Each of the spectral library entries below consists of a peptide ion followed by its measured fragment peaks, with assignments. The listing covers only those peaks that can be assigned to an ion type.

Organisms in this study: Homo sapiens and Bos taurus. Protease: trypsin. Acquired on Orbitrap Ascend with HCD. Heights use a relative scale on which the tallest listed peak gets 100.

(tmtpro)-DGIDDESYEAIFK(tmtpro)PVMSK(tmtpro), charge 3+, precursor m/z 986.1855
(305.212,19.9%) = whole tag | (420.237,26.6%) = b1 | (451.319,43.0%) = y1 | (538.343,45.6%) = y2 | (590.341,9.1%) = b3 | (649.401,15.1%) = y6²⁺ | (669.384,18.0%) = y3 | (705.367,17.9%) = b4
(722.943,20.4%) = y7²⁺ | (820.387,23.0%) = b5 | (865.503,100.0%) = y5 | (949.445,15.5%) = b6 | (1297.801,13.1%) = y6 | (1328.549,21.9%) = b9 | (1399.618,22.2%) = b10
P(correct): 0.99

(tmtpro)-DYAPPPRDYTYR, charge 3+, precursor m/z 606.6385
(158.092,10.8%) = y1-NH3 | (175.118,73.6%) = y1 | (305.213,24.8%) = whole tag | (338.180,11.3%) = y2 | (420.236,62.0%) = b1 | (525.750,12.6%) = y8-NH3²⁺ | (574.286,21.9%) = y9-NH3²⁺ | (582.794,30.5%) = y9²⁺
(583.294,41.4%) = b2 | (600.975,16.0%) = precursor-NH3³⁺ | (602.299,49.0%) = y4 | (608.821,29.7%) = b8²⁺ | (609.309,14.6%) = y10-H2O²⁺ | (654.341,86.0%) = b3 | (699.849,100.0%) = y11²⁺ | (740.868,15.4%) = b10²⁺
(953.438,23.8%) = y7-NH3 | (1050.499,30.5%) = y8-NH3 | (1147.553,20.7%) = y9-NH3
P(correct): 0.99